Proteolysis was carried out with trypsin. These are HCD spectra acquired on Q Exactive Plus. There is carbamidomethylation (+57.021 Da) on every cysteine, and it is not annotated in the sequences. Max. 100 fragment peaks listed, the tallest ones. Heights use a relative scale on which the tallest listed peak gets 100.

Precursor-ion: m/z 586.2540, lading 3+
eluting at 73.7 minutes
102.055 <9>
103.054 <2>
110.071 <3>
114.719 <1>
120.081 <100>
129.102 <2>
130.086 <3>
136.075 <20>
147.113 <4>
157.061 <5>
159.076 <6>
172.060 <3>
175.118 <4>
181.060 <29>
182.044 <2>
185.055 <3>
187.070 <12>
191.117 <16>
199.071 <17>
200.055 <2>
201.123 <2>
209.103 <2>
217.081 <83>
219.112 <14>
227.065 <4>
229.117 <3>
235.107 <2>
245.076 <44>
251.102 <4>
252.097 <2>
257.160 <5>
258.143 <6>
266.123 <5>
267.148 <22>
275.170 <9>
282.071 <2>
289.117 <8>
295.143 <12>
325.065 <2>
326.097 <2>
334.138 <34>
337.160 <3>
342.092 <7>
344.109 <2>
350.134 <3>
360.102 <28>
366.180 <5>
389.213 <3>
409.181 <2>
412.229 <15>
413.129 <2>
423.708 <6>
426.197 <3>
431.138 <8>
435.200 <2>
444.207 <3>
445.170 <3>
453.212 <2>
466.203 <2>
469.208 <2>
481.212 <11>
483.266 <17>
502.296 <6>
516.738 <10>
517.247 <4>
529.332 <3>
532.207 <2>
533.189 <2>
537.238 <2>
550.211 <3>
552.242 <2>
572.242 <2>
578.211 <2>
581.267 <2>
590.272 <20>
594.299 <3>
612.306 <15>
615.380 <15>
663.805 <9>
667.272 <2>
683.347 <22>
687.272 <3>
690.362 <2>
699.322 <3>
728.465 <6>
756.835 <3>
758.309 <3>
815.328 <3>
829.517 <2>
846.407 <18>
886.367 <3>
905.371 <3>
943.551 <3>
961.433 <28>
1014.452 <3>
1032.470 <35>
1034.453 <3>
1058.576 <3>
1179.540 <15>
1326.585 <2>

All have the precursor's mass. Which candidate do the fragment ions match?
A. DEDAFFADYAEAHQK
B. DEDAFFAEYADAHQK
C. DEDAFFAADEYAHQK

A

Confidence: 0.99
Matched peaks:
mz,ion
147.113,y1+
275.170,y2+
412.229,y3+
483.266,y4+
612.306,y5+
683.347,y6+
846.407,y7+
423.708,y7++
961.433,y8+
1032.470,y9+
516.738,y9++
1179.540,y10+
590.272,y10++
663.805,y11++
699.322,y12++
756.835,y13++
245.076,b2+
360.102,b3+
431.138,b4+
578.211,b5+
129.102,y1-H2O+
130.086,y1-NH3+
257.160,y2-H2O+
258.143,y2-NH3+
594.299,y5-H2O+
1014.452,y9-H2O+
581.267,y10-H2O++
227.065,b2-H2O+
342.092,b3-H2O+
413.129,b4-H2O+
217.081,a2+
550.211,a5+
159.076,internal DA-CO
187.070,internal DA
191.117,internal AF-CO
209.103,internal AH
219.112,internal AF
235.107,internal YA
266.123,internal HQ
267.148,internal FF-CO
295.143,internal FF
334.138,internal DAF
337.160,internal AHQ
350.134,internal ADY
366.180,internal AFF
409.181,internal AEAH
466.203,internal EAHQ
102.055,E immonium
110.071,H immonium
120.081,F immonium
136.075,Y immonium